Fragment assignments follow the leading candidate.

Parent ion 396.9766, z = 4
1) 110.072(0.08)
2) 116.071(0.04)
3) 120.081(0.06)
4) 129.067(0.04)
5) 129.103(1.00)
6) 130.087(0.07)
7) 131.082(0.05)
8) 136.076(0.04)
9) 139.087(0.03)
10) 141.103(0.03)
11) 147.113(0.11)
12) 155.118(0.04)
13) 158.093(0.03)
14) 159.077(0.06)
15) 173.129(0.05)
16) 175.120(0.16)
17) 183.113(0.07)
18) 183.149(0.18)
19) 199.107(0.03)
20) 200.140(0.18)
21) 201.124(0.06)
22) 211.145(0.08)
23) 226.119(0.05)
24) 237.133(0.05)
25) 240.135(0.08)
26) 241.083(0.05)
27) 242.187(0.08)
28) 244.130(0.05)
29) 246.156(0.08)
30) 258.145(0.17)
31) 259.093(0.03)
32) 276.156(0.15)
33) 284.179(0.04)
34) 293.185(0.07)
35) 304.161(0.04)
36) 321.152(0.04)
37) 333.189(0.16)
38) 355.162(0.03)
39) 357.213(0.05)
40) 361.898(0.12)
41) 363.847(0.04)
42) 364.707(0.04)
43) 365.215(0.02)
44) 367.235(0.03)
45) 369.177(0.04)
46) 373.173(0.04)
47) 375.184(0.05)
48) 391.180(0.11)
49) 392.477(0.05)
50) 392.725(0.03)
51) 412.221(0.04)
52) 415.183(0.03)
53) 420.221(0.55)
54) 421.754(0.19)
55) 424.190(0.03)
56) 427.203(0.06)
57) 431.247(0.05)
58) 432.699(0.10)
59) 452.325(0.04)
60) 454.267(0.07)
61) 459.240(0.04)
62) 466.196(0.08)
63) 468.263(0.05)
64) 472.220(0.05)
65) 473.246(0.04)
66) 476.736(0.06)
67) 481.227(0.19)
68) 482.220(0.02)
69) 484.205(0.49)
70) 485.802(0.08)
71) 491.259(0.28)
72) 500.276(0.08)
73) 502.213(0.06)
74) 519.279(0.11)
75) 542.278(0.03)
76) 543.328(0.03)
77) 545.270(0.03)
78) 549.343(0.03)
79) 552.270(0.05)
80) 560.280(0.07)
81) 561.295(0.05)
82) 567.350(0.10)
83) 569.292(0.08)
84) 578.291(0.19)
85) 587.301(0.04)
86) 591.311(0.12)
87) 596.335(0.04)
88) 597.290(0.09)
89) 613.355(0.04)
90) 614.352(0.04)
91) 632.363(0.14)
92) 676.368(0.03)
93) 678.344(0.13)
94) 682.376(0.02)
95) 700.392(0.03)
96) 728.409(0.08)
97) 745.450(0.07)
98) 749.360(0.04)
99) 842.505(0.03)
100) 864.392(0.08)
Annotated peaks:
y1	147.11
y2	276.16
y3	391.18
y4	519.28
y5	632.36
y6	745.45
y7	842.51
y7++	421.75
y8++	485.80
y9+++	361.90
b2	259.09
b4	502.21
y1-H2O	129.10
y1-NH3	130.09
y2-H2O	258.15
y3-H2O	373.17
y5-H2O	614.35
b2-H2O	241.08
b3-H2O	369.18
b4-H2O	484.21
b5-H2O	597.29
b8-H2O++	468.26
precursor-H2O++++	392.48
precursor-NH3++++	392.73
internal KDI	357.21
internal IKPI	452.33
internal DIKP	454.27
internal PIIKD	567.35
Sequences that fit:
#1 EEKDIKPIIKDEK (confidence 0.99)
Formula: C70H121N17O24
Calculated mass: 1583.8770 Da
Error: +0.2 ppm
Intensity explained: 41%
Protein match: Scaffold attachment factor B2 (SAFB2, Q14151)
Position in protein: 386-398
Observed mass: 1583.877 Da
Order not shown by the fragments: K3-D4

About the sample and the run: The biological source of the sample is Homo sapiens. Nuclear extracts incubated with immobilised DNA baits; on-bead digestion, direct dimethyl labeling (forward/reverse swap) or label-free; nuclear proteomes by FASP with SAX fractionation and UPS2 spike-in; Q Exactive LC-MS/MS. The sample: treatment: SP1 motif DNA; method: label-free; digestion: trypsin and LysC. The digestion used trypsin. Fragmentation method: HCD.